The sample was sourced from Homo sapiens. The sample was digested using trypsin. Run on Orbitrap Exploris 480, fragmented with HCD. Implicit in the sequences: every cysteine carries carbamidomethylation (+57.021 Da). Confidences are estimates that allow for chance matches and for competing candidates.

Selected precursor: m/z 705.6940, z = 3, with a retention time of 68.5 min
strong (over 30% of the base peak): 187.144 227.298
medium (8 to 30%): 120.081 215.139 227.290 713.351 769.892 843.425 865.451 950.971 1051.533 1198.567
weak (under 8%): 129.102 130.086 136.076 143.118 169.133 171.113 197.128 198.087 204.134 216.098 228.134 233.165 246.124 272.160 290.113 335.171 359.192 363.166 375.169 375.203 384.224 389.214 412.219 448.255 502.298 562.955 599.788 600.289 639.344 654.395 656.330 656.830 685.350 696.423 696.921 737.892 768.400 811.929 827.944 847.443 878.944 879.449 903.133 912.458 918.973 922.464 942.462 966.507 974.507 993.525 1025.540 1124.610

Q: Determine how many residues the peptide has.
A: 19 residues.

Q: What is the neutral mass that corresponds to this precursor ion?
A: A neutral mass of 2114.060 Da follows from (m/z − 1.00728) × 3.

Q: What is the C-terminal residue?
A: Lysine (K).

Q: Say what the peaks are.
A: 204.134 -> y(2) +GK, 389.214 -> y(4) +AN, 502.298 -> y(5) +I, 768.400 -> y(7) +HE, 865.451 -> y(8) +P, 1051.533 -> y(9) +W, 1198.567 -> y(10) +M[Oxidation], 599.788 -> y(10)^2+, 656.330 -> y(11)^2+ +I, 713.351 -> y(12)^2+ +N, 769.892 -> y(13)^2+ +L, 843.425 -> y(14)^2+ +F, 878.944 -> y(15)^2+ +A, 922.464 -> y(16)^2+ +S, 950.971 -> y(17)^2+ +G, 215.139 -> b(2) +TL, 272.160 -> b(3) +G, 359.192 -> b(4) +S, 129.102 -> y(1)-18, 130.086 -> y(1)-17, 847.443 -> y(8)-18, 737.892 -> y(13)-64^2+, 918.973 -> y(17)-64^2+, 942.462 -> y(17)-17^2+, 197.128 -> b(2)-18, 412.219 -> b(5)-18, 187.144 -> a(2), 143.118 -> internal LG-28, 171.113 -> internal LG, 198.087 -> internal GSA-18, 216.098 -> internal GSA, 228.134 -> internal LN, 363.166 -> internal GSAF, 375.169 -> internal NIM[Oxidation], 375.203 -> internal FLN, 120.081 -> imm. F, 656.830 -> y(11)^2+ isotope

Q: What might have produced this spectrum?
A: TLGSAFLNIM[Oxidation]WPHEIANGK (prob. 0.99)

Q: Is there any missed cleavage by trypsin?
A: Missed sites: 0.

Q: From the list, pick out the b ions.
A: b2, b3 and b4.

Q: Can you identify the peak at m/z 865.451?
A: m/z 865.451: y(8), the last 8 residues (PHEIANGK), charge 1+.

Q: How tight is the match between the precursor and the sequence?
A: Taking 705.6946 as the calculated m/z, the error equals -0.8 ppm.